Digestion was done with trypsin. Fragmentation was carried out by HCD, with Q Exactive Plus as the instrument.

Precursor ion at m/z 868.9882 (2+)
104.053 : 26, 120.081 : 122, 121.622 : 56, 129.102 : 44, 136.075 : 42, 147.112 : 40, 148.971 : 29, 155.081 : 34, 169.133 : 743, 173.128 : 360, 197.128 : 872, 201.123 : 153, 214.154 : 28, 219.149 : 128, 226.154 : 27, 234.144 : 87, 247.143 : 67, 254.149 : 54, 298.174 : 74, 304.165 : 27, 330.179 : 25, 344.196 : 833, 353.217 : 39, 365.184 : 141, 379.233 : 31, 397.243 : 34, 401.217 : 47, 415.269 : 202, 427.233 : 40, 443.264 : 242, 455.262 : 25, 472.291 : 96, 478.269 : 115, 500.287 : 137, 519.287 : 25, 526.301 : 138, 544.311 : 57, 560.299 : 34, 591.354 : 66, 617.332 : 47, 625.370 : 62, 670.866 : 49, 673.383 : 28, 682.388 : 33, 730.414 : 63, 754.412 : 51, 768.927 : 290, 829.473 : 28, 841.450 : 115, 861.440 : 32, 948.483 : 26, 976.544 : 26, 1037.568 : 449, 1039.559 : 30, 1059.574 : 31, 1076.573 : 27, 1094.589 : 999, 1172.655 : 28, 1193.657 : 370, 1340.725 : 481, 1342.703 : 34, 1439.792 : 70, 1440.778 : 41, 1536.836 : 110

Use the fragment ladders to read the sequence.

In neutral form, the 2+ precursor at m/z 868.9882 has a mass of 1735.962 Da.

y ions read from the C-terminal end; the starting point is water plus a proton (19.018):
y1 147.112: +128.094 = K
y2 234.144: +87.032 = S
y3 365.184: +131.040 = M
y4 478.269: +113.085 = L/I
y5 591.354: +113.085 = L/I
y6 754.412: +163.058 = Y
y7 841.450: +87.038 = S
y9 1037.568: +196.118 = a gap consistent with P + V
y10 1094.589: +57.021 = G
y11 1193.657: +99.068 = V
y12 1340.725: +147.068 = F
y13 1439.792: +99.067 = V
y14 1536.836: +97.044 = P
Last y -> MH+ (whole peptide): 200.13 = a gap consistent with L/I + S, or T + V

The b series goes from the N-terminus, and its starting value is a proton (1.007):
b2 201.123: +200.116 = a gap consistent with L/I + S, or T + V
b3 298.174: +97.051 = P
b4 397.243: +99.069 = V
b5 544.311: +147.068 = F

Partial sequence: (200.116 Da)PVFVG(196.118 Da)SYLLMSK. Read L as L or I.

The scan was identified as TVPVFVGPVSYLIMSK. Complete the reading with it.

200.116: TV, 200.116 by calculation
196.118: PV, 196.121 by calculation
The peptide's calculated mass is 1735.958 Da.

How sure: 99%
Annotation: 1094.589 y10, 197.128 int(VP), 344.196 int(PVF), 169.133 int(VP-CO), 1340.725 y12, 1037.568 y9, 1193.657 y11, 173.128 a2, 768.927 y14 2+, 443.264 int(VPVF), 201.123 b2, 365.184 y3, 526.301 b5-H2O, 500.287 int(PVFVG), 219.149 int(VF-CO), 120.081 imm. F, 478.269 y4, 841.450 y7, 1536.836 y14, 234.144 y2, 298.174 b3, 1439.792 y13, 247.143 int(VF), 591.354 y5, 625.370 b6-H2O, 544.311 b5, 254.149 int(VGP), 754.412 y6, 670.866 y12 2+, 401.217 int(FVGP), 129.102 y1-H2O, 136.075 imm. Y, 147.112 y1, 353.217 int(VGPV), 397.243 b4, 155.081 int(GP), 682.388 b7-H2O, 379.233 b4-H2O, 1076.573 y10-H2O, 304.165 int(FVG), 104.053 imm. M, 519.287 y9 2+